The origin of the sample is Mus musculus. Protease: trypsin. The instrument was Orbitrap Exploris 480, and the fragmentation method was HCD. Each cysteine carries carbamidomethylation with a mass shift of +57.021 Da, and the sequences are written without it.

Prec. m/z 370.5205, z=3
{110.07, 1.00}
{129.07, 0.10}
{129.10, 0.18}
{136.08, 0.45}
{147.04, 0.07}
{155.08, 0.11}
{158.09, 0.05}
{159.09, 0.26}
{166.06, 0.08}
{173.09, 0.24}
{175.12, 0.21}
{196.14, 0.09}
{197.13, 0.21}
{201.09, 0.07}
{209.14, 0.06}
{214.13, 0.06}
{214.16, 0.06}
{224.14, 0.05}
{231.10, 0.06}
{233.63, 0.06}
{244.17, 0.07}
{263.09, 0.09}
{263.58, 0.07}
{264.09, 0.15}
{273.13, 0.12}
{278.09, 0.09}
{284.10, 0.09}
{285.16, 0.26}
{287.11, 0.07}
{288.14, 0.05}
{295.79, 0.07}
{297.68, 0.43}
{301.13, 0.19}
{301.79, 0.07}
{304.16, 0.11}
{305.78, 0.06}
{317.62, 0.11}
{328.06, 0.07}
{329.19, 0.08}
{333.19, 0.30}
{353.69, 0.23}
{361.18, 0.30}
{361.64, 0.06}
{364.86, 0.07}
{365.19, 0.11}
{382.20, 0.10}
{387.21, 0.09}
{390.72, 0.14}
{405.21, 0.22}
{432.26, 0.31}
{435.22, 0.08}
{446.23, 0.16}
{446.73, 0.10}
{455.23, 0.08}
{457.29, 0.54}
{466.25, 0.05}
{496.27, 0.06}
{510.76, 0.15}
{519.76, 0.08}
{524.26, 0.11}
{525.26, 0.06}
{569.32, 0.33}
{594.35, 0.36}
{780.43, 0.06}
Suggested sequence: AEEWHGRPK [0.99]
PTMs: none; Elemental formula: C49H72N16O14; Calculated monoisotopic mass: 1108.5414 Da; Intensity explained: 40%; Bond coverage: 6 of 8; Organism: Mus musculus; Residues the ladder does not order: G6-R7, P8-K9
Peaks accounted for:
mz,ion
110.07,H immonium
457.29,y4
297.68,y5^2
594.35,y5
159.09,W immonium
173.09,a2
129.10,y1-H2O
446.23,y7-H2O^2
510.76,y8-H2O^2
390.72,y6^2
382.20,y6-NH3^2
519.76,y8^2
455.23,y7^2
244.17,y2
201.09,b2
780.43,y6